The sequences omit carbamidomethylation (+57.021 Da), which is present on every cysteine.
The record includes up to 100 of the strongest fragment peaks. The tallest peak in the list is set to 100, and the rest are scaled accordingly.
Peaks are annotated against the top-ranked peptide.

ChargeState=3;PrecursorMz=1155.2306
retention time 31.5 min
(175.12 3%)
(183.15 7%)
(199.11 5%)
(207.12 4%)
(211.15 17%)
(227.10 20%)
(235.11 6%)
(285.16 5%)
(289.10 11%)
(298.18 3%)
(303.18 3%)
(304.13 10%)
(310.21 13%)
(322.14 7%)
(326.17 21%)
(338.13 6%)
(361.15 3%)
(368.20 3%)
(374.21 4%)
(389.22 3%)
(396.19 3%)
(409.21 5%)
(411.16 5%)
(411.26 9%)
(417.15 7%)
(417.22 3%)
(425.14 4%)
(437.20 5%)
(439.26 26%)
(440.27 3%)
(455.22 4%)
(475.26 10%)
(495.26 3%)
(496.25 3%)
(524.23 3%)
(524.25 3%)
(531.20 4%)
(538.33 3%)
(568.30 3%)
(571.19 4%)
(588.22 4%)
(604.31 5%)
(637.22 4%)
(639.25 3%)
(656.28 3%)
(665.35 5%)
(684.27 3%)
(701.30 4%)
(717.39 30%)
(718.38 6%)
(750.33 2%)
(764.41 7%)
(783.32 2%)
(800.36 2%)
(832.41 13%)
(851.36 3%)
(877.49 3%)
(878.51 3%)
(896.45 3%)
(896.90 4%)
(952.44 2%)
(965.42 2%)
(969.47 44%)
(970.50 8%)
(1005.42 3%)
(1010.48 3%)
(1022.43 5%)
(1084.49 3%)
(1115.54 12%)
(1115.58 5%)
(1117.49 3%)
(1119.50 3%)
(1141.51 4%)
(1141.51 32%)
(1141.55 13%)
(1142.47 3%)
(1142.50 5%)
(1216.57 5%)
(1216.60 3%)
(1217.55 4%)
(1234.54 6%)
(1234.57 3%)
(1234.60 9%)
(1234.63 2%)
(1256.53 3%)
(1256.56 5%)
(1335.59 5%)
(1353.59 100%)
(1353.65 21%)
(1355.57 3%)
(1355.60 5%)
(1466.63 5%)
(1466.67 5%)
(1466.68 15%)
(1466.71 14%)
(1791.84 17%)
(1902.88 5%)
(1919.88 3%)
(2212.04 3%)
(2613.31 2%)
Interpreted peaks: 175.12 is y1+; 303.18 is y2+; 374.21 is y3+; 475.26 is y4+; 604.31 is y5+; 717.39 is y6+; 832.41 is y7+; 969.47 is y8+; 1084.49 is y9+; 1141.51 is y10+; 1256.56 is y11+; 1353.59 is y12+; 1466.68 is y13+; 1791.84 is y16+; 1010.48 is y18++; 1115.54 is y20++; 2613.31 is y24+; 235.11 is b2+; 322.14 is b3+; 851.36 is b7+; 965.42 is b8+; 1022.43 is b9+; 1234.60 is b11+; 952.44 is y8-NH3+; 1335.59 is y12-H2O+; 1902.88 is y17-H2O+; 304.13 is b3-H2O+; 417.22 is b4-H2O+; 1005.42 is b9-NH3+; 1117.49 is b10-H2O+; 1216.57 is b11-H2O+; 1217.55 is b11-NH3+; 207.12 is a2+; 199.11 is int EP-CO; 211.15 is int PI; 227.10 is int EP; 285.16 is int NGL; 289.10 is int CQ; 310.21 is int LVP; 326.17 is int VEP; 361.15 is int SIC; 417.15 is int CQQ; 425.14 is int DGDH; 439.26 is int PIVE; 531.20 is int CQQN; 637.22 is int PDGDHD; 665.35 is int PIVEPE
Top candidate: YASICQQNGLVPIVEPEVLPDGDHDLETAQR
Assignment confidence: very high, 99%
Mods: only the fixed ones | Molecular formula: C149H235N41O52S | Theoretical neutral mass: 3462.6725 Da | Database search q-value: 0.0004 | Order taken from the database: Y1-A2, I4-Q7, L10-V11, P12-I13, V14-E15, P16-V18

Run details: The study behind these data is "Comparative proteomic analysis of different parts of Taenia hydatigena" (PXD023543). The specimen is from Taenia hydatigena. Protease for the digest: trypsin. Acquisition instrument: TripleTOF 5600.